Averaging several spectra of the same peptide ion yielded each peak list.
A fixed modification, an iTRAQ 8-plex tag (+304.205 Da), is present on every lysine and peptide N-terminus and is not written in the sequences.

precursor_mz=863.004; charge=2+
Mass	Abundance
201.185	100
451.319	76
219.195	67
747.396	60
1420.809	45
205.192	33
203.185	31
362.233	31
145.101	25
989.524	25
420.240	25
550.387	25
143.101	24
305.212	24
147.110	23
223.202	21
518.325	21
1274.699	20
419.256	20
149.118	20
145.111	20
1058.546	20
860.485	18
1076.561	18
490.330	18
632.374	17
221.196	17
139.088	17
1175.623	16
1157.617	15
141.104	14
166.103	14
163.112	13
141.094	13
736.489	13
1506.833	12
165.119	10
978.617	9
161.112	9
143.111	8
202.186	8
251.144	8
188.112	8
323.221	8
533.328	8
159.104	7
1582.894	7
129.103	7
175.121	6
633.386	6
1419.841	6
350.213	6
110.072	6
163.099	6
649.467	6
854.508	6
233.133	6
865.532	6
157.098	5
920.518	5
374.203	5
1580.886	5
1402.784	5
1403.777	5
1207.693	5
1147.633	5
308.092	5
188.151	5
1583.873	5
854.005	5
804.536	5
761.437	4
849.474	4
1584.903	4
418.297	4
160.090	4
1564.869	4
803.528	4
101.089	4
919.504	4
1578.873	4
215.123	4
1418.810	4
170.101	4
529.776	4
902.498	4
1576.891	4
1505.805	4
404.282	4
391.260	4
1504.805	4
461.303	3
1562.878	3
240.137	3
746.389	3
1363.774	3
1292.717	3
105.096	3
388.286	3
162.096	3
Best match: GGVNDLESVVK (prob. 99%)
PTMs: only the fixed ones
Calculated monoisotopic mass: 1723.9930 Da
Source protein: Cell division protein FtsA (ftsA, P0ABH0)
Location: 49-59
Species: Escherichia coli
Order not shown by the fragments: none
Explained peaks: cleaved tag (305.21), b1 (362.23), a2 (391.26), b2 (419.26), y1 (451.32), a3 (490.33), b3 (518.33), y2 (550.39), b4 (632.37), b4 isotope (633.39), y4 (736.49), b5 (747.40), precursor-H2O++ (854.01), precursor-H2O++ isotope (854.51), b6 (860.49), y5 (865.53), y6 (978.62), b7 (989.52), b8-H2O (1058.55), b8 (1076.56), a9 (1147.63), b9-H2O (1157.62), b9 (1175.62), y8 (1207.69), b10 (1274.70), y10 (1363.77)

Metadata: This sample is of Escherichia coli origin. How were the ions fragmented? By HCD.